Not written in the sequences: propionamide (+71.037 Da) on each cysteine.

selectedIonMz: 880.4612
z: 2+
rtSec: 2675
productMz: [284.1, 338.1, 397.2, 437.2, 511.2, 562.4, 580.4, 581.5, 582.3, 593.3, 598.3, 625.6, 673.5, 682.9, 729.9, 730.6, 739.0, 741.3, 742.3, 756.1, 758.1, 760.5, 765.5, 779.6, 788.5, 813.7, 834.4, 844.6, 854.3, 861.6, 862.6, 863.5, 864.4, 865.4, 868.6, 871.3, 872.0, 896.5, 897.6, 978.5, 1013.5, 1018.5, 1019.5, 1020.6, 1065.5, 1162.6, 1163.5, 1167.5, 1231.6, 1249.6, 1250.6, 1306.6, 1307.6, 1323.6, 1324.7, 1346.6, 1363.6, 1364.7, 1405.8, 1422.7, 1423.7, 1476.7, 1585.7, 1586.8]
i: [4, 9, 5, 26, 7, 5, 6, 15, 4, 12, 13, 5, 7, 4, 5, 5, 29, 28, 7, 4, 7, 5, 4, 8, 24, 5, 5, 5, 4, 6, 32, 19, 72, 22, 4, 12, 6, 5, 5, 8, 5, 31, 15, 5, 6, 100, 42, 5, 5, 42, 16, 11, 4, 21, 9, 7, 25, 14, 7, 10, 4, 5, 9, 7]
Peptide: ALVLNSPSNPCGVVYR
Certainty: 0.99
Mods: only the fixed ones
Chemical formula: C77H126N22O23S
Calculated monoisotopic mass: 1758.9087 Da
Mass error: -0.5 ppm
Explained intensity: 70%
Cleavages seen: 12 of 15
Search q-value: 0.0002
Measured neutral mass: 1758.908 Da
Annotation:
- 338.1: y2 +YR
- 437.2: y3 +V
- 593.3: y5 +GV
- 864.4: y7 +PC
- 978.5: y8 +N
- 1065.5: y9 +S
- 1162.6: y10 +P
- 1249.6: y11 +S
- 1363.6: y12 +N
- 1476.7: y13 +L
- 739.0: y13++
- 788.5: y14++ +V
- 284.1: b3 +ALV
- 397.2: b4 +L
- 511.2: b5 +N
- 598.3: b6 +S
- 896.5: b9 +PSN
- 1167.5: b11 +PC
- 1323.6: b13 +GV
- 1422.7: b14 +V
- 1585.7: b15 +Y
- 1231.6: y11-H2O
- 1346.6: y12-NH3
- 580.4: b6-H2O
- 765.5: b8-NH3
- 1306.6: b13-NH3
- 1405.8: b14-NH3
- 871.3: precursor-H2O++
- 865.4: y7 isotope
- 1163.5: y10 isotope
- 1250.6: y11 isotope
- 1307.6: b13-NH3 isotope
- 1324.7: b13 isotope
- 1364.7: y12 isotope
- 1423.7: b14 isotope
- 1586.8: b15 isotope

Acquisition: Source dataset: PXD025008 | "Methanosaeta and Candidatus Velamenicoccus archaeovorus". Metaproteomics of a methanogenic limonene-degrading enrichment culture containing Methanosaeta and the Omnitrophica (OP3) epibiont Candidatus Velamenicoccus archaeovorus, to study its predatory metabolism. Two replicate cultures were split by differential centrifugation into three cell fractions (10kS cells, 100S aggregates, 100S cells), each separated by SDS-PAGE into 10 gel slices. Sample details: run type: fraction series; organism: Methanosaeta and Candidatus Velamenicoccus archaeovorus (enrichment culture); material: cells; medium: methanogenic medium with limonene as carbon source; extract: 10 000 S pellet (10kS cells); fraction: gel slice 02. The proteins were cleaved with trypsin. Instrument and fragmentation method: LTQ Orbitrap Velos, CID. Low-resolution MS/MS; allow 0.5 m/z on fragment masses.